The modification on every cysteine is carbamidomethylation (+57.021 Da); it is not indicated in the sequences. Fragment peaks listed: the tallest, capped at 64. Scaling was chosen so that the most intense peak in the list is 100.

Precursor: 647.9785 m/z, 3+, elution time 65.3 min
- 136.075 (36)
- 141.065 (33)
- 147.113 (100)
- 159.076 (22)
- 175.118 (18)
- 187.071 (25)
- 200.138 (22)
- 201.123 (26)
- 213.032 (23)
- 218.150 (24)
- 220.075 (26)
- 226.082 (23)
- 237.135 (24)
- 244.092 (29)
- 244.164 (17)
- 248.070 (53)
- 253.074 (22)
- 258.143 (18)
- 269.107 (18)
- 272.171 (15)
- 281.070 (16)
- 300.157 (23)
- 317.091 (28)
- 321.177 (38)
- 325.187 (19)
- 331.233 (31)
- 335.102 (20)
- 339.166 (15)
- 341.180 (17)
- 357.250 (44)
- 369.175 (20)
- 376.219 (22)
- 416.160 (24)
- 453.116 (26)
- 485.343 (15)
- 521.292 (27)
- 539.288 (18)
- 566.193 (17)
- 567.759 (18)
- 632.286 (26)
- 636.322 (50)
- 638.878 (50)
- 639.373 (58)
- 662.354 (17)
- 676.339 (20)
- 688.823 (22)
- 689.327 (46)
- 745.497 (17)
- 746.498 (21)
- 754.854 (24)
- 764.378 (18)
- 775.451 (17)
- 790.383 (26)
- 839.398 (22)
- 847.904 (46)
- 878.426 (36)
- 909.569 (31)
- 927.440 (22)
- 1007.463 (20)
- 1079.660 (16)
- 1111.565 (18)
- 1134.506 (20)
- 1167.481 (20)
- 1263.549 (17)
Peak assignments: 136.075 [immonium Y], 147.113 [y_1], 159.076 [a_2], 187.071 [b_2], 300.157 [b_3], 321.177 [y_3], 521.292 [y_5], 636.322 [y_6], 662.354 [b_6], 764.378 [y_7], 878.426 [y_8], 927.440 [y_16-NH3++], 1007.463 [y_9], 1263.549 [y_11-NH3]
Leading candidate: ADLAKYICENQDSISSK
Probability correct: 99%
Modifications: only the fixed ones | Theoretical neutral mass: 1940.9150 Da | Precursor mass error: -0.7 ppm | Bond coverage: 10 of 16 | Protein's organism: Homo sapiens | Residues whose order the peaks leave open: A1-D2, A4-Y6, I7-C8, S13-I14

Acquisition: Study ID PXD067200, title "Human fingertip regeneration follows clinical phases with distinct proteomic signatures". Organism of origin: Homo sapiens. Experimental condition: material: wound fluid; clinical group: fingertip amputation wound; treatment: silicone finger cap. Protease used: trypsin. The experiment used Q Exactive HF as its mass spectrometer.